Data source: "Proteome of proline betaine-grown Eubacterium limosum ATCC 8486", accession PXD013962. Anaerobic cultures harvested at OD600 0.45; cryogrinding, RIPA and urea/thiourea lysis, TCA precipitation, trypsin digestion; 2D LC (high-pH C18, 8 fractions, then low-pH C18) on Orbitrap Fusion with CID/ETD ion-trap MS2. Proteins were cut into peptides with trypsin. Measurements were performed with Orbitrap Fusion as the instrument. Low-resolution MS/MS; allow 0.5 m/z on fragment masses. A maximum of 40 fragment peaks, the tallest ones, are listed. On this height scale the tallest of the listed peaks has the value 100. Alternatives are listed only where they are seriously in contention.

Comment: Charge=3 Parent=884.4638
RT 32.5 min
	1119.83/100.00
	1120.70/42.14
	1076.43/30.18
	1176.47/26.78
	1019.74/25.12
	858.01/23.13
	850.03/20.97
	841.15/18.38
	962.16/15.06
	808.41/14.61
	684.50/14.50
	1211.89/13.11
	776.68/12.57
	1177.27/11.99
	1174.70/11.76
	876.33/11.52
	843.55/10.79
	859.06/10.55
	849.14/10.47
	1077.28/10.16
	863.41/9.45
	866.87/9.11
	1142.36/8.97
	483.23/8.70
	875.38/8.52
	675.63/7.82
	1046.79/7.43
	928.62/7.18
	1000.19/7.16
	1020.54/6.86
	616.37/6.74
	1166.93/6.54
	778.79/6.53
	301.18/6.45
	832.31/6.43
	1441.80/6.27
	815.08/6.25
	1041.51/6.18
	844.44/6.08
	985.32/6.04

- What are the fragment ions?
  y5 483.23
y10 1046.79
y13^2+ 684.50
y15^2+ 776.68
y16^2+ 841.15
y18^2+ 962.16
y19^2+ 1019.74
y20^2+ 1076.43
y21^2+ 1119.83
y22^2+ 1176.47
y23^2+ 1211.89
y23^3+ 808.41
b3 301.18
b17^2+ 928.62
b18^2+ 985.32
b19^2+ 1041.51
b16-17^2+ or b16-18^2+ 863.41

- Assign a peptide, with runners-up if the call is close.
  NDALSLDEIEALHPSHIILSPGPGR
Estimated confidence: high

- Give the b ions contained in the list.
  b3, b17, b18 and b19.